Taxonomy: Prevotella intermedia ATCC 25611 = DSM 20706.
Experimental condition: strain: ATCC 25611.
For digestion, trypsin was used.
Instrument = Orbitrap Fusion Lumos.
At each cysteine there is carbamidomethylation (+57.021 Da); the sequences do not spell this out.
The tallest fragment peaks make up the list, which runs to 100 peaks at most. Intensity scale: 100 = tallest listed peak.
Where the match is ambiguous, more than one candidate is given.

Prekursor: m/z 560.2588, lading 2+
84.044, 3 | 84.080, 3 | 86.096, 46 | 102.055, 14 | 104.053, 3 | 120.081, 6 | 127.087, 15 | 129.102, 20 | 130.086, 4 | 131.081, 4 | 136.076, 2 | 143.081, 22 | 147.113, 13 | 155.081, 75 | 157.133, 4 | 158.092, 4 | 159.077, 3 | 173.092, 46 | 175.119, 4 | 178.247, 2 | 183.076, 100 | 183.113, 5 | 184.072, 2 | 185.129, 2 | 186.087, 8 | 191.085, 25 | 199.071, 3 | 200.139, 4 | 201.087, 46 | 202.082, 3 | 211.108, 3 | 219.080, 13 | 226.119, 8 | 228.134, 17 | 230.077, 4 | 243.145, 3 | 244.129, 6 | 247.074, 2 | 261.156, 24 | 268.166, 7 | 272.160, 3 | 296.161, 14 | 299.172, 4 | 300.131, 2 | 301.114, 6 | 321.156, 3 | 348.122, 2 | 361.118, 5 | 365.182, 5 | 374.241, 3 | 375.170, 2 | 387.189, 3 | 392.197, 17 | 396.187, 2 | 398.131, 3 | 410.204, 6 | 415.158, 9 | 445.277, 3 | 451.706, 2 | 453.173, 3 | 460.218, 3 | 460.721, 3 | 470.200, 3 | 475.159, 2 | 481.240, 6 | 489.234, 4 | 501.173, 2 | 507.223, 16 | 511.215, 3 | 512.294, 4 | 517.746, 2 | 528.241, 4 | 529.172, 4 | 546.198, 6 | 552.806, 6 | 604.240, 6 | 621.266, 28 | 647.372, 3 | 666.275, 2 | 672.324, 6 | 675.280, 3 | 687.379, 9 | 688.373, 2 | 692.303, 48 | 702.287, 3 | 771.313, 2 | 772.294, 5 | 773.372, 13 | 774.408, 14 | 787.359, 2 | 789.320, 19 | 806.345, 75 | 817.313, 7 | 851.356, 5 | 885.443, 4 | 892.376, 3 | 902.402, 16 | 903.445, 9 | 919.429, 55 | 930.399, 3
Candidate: (ac)-SALNANDMNK
Assignment confidence: 75%
Marked peaks:
m/z 147.113: y1
m/z 261.156: y2
m/z 392.197: y3
m/z 507.223: y4
m/z 621.266: y5
m/z 692.303: y6
m/z 806.345: y7
m/z 919.429: y8
m/z 460.218: y8++
m/z 201.087: b2
m/z 129.102: y1-H2O
m/z 130.086: y1-NH3
m/z 243.145: y2-H2O
m/z 244.129: y2-NH3
m/z 375.170: y3-NH3
m/z 604.240: y5-NH3
m/z 675.280: y6-NH3
m/z 789.320: y7-NH3
m/z 902.402: y8-NH3
m/z 451.706: y8-NH3++
m/z 183.076: b2-H2O
m/z 296.161: b3-H2O
m/z 410.204: b4-H2O
m/z 481.240: b5-H2O
m/z 102.055: a1
m/z 173.092: a2
m/z 157.133: int(AL-CO)
m/z 158.092: int(NA-CO)
m/z 185.129: int(AL)
m/z 186.087: int(NA)
m/z 200.139: int(LN-CO)
m/z 202.082: int(ND-CO)
m/z 219.080: int(DM-CO)
m/z 228.134: int(LN)
m/z 230.077: int(ND)
m/z 247.074: int(DM)
m/z 299.172: int(ALN)
m/z 300.131: int(NAN)
m/z 301.114: int(AND)
m/z 361.118: int(NDM)
m/z 415.158: int(NAND)
m/z 475.159: int(NDMN)
m/z 84.080: K-NH3 immonium
m/z 86.096: L/I immonium
m/z 104.053: M immonium
m/z 460.721: y8++ M+1